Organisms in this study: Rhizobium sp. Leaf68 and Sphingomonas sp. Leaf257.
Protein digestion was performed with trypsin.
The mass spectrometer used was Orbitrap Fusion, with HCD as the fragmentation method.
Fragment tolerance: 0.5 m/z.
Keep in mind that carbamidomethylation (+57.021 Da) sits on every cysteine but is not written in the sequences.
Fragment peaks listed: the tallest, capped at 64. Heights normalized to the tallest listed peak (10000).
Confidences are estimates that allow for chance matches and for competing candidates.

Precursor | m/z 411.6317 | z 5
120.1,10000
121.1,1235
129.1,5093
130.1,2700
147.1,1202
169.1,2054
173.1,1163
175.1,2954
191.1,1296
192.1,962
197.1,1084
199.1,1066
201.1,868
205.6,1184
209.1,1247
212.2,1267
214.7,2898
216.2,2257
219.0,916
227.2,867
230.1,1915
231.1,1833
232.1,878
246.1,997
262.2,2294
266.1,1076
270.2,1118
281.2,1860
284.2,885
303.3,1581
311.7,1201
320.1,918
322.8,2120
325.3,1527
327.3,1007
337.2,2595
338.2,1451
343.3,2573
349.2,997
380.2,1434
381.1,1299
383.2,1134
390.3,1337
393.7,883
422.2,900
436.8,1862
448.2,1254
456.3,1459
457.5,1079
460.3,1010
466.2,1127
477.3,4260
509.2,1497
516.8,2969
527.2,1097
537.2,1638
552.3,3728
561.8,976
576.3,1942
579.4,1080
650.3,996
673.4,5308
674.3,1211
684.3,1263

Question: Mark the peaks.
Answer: 147.1: y1 +K, 262.2: y2 +D, 390.3: y3 +K, 477.3: y4 +S, 576.3: y5 +V, 673.4: y6 +P, 230.1: b2 +TK, 343.3: b3 +L, 456.3: b4 +I, 129.1: y1-H2O, 561.8: y10^2 or b10-H2O^2, 120.1: imm. F, 674.3: y6 iso1

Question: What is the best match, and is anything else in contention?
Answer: TKLIEFAEAHQIPVSKDK [0.99]

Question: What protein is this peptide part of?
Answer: Argininosuccinate synthase (argG, A0A7Y7UQN2, Sphingomonas sanguinis), residues 158 to 175.